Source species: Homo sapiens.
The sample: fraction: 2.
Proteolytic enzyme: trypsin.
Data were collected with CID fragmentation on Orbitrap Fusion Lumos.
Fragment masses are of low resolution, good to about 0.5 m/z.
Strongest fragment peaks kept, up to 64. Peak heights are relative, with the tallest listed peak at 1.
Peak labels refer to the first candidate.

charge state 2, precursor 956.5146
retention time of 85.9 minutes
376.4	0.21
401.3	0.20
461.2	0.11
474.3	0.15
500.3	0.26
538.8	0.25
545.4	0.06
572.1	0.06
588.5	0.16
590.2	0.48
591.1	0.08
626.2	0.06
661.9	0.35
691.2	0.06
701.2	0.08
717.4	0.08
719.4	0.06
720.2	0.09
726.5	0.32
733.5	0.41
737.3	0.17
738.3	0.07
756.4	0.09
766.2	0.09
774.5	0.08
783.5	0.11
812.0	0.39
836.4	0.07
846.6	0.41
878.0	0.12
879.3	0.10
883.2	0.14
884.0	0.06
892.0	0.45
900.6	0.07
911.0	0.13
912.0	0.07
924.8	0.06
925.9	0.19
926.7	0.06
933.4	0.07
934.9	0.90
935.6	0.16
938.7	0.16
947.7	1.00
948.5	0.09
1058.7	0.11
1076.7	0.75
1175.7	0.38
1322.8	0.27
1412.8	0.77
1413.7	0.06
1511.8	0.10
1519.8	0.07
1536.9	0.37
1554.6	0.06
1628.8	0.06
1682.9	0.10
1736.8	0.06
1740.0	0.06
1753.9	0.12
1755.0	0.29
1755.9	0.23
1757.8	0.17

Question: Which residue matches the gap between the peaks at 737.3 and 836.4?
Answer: The peaks are 99.1 apart, matching valine (V) with residue mass 99.1.

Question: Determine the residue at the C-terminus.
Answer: Lysine, symbol K.

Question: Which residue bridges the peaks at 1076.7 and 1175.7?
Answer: Gap of 99.0 observed, consistent with residue mass 99.1 for valine (V).

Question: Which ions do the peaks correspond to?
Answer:
mz,ion
376.4,y1 +K[TMT6plex]
733.5,y2 +K[TMT6plex]
846.6,y3 +L
1076.7,y5 +ET
1175.7,y6 +V
588.5,y6++
1322.8,y7 +F
661.9,y7++
726.5,y8++ +E
783.5,y9++ +N
812.0,y10++ +G
892.0,y11++ +C[Carbamidomethyl]
461.2,b4
590.2,b5 +E
737.3,b6 +F
836.4,b7 +V
1536.9,b11
1058.7,y5-H2O
717.4,y8-H2O++
774.5,y9-H2O++
883.2,y11-H2O++
572.1,b5-H2O
720.2,b6-NH3
1519.8,b11-NH3
591.1,b5 isotope
738.3,b6 isotope

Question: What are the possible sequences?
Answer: [Acetyl]-SC[Carbamidomethyl]GNEFVETLK[TMT6plex]K[TMT6plex] - confident, 99%

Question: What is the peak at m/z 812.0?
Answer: What appears at m/z 812.0 is y10++, namely the last 10 residues (GNEFVETLKK), charge 2+.

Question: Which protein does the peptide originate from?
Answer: HAUS augmin-like complex subunit 3 (HAUS3, Q68CZ6), residues 2 to 13.

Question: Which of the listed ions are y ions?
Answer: y1, y2, y3, y5, y6, y7, y8, y9, y10 and y11.

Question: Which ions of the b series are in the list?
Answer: b4, b5, b6, b7 and b11.